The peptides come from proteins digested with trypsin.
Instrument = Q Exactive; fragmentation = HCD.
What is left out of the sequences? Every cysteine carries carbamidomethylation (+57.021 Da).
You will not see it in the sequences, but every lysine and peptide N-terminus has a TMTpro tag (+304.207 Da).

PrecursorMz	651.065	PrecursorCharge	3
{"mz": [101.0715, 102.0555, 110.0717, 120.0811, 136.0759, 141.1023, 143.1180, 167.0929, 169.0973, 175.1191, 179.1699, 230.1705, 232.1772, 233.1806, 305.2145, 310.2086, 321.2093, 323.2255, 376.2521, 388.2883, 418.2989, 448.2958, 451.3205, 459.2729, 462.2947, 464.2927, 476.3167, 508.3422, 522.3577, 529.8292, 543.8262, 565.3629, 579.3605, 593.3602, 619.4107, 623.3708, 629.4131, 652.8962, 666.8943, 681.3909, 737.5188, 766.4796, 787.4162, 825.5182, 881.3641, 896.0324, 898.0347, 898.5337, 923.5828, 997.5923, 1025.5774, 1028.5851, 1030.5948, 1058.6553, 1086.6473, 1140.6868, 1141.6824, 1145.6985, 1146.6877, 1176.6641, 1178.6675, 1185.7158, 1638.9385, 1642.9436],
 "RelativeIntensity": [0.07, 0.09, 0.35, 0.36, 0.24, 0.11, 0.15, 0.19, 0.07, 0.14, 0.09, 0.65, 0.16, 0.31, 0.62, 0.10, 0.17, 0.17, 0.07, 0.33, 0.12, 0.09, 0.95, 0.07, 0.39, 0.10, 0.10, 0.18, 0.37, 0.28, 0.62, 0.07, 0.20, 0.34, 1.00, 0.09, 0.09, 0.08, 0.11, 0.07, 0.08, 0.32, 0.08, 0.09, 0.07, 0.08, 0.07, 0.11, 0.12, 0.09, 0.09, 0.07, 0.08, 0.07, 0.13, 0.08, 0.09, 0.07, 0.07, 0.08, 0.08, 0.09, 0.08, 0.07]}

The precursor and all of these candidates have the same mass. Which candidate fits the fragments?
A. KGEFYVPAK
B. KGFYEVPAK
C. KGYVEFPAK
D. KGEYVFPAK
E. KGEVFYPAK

Answer: D

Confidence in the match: 99%
Ion assignments:
y1	451.3205
y2	522.3577
y3	619.4107
y3++	310.2086
y4	766.4796
b1	737.5188
b3	923.5828
b3++	462.2947
b4	1086.6473
b4++	543.8262
b5	1185.7158
b5++	593.3602
b6++	666.8943
a4	1058.6553
internal PA-CO	141.1023
internal PA	169.0973
imm(E)	102.0555
imm(F)	120.0811
imm(Y)	136.0759
cleaved tag	305.2145